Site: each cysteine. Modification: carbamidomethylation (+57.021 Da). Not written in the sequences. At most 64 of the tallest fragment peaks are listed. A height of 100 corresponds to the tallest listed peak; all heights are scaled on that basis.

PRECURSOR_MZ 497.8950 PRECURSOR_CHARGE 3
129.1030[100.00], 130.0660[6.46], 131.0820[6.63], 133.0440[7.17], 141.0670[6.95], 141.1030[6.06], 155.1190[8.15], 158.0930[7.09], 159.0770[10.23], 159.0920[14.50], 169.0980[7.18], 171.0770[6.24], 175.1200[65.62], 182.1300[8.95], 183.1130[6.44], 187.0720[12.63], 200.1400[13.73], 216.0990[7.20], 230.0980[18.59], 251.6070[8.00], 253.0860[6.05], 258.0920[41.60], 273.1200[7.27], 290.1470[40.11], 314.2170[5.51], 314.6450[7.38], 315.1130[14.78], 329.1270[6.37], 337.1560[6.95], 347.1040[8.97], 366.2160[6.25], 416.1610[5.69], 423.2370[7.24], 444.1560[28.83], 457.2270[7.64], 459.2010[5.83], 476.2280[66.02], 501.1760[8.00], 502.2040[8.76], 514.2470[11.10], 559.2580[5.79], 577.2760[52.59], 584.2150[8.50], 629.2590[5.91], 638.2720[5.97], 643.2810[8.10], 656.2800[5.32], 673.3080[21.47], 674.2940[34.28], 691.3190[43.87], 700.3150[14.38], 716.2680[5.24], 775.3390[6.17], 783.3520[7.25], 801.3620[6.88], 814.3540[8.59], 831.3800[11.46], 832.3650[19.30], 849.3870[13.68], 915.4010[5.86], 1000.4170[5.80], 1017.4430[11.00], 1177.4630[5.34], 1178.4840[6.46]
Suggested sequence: KAPCGEGTNTWDR (confidence 99%)
Mods: only the fixed ones
Backbone bonds with an ion: 10 of 12
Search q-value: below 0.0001
Measured neutral mass: 1490.663 Da
Peak assignments:
131.0820,int(GT-CO)
133.0440,imm(C(cam))
141.0670,int(GT-H2O)
141.1030,int(AP-CO)
158.0930,y1-NH3
159.0770,int(GT)
159.0920,imm(W)
169.0980,int(AP)
175.1200,y1
182.1300,b2-H2O
183.1130,b2-NH3
187.0720,int(GE)
200.1400,b2
216.0990,int(TN)
230.0980,int(PC-CO)
258.0920,int(PC)
273.1200,y2-NH3
290.1470,y2
315.1130,int(PCG)
329.1270,int(APC)
337.1560,y5-H2O 2+
347.1040,int(CGE)
444.1560,int(PCGE)
457.2270,b4
459.2010,y3-NH3
476.2280,y3
501.1760,int(PCGEG)
514.2470,b5
559.2580,y4-H2O
577.2760,y4
643.2810,b6
673.3080,y5-H2O
674.2940,y5-NH3
691.3190,y5
700.3150,b7
775.3390,y6-NH3
783.3520,b8-H2O
801.3620,b8
831.3800,y7-H2O
832.3650,y7-NH3
849.3870,y7
915.4010,b9
1017.4430,y9-H2O
1177.4630,y10-H2O

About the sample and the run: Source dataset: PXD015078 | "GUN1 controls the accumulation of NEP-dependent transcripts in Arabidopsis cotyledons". Origin (species): Arabidopsis thaliana. Sample details: strain: Col-0; genotype: wild type; material: seedlings (cotyledons); treatment: lincomycin; time: 6 days after sowing; extract: soluble protein fraction. Proteins were digested with trypsin. Instrument = Q Exactive.